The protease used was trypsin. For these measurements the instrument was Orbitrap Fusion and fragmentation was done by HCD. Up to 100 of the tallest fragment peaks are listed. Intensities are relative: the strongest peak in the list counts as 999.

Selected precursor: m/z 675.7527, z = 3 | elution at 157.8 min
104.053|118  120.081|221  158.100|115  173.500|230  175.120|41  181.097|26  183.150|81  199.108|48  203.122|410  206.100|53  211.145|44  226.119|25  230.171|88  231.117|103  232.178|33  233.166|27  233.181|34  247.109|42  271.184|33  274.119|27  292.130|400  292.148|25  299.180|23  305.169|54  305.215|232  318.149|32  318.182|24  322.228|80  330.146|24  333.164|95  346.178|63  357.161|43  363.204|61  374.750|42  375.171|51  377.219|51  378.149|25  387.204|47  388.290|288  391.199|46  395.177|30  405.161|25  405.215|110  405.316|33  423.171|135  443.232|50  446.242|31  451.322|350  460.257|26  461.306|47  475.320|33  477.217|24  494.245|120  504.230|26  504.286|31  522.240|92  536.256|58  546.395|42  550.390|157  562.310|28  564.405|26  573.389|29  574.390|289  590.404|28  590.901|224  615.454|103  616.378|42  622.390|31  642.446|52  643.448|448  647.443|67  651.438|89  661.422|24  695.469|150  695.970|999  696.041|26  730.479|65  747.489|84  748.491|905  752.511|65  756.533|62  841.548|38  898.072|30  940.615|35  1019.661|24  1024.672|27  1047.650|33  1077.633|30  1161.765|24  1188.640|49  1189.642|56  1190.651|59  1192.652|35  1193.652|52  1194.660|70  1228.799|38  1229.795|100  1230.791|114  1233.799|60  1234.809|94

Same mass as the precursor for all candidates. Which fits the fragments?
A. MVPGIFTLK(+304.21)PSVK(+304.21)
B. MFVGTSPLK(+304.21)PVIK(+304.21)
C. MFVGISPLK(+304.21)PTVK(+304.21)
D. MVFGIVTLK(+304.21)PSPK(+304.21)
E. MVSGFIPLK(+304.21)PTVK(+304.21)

Best fit: E

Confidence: secure
Fragment assignments: 104.053: M immonium, 120.081: F immonium, 181.097: internal-PT-H2O, 183.150: internal-IP-CO, 199.108: internal-PT, 203.122: a2, 211.145: internal-IP, 231.117: b2, 274.119: internal-SGF-H2O, 292.130: internal-SGF, 305.215: cleaved tag, 318.149: b3, 318.182: internal-GFI, 357.161: b4-H2O, 374.750: y4 2+, 375.171: b4, 391.199: internal-VSGF, 405.215: internal-SGFI, 451.322: y1, 494.245: a5, 504.230: b5-H2O, 522.240: b5, 546.395: internal-LK(+304.21), 550.390: y2, 590.901: y5 2+, 643.448: internal-PLK(+304.21), 647.443: y6 2+, 651.438: y3, 695.970: y7 2+, 730.479: y4-H2O, 748.491: y4, 752.511: y8 2+, 756.533: internal-IPLK(+304.21), 841.548: internal-PLK(+304.21)PT, 898.072: y11 2+, 940.615: internal-PLK(+304.21)PTV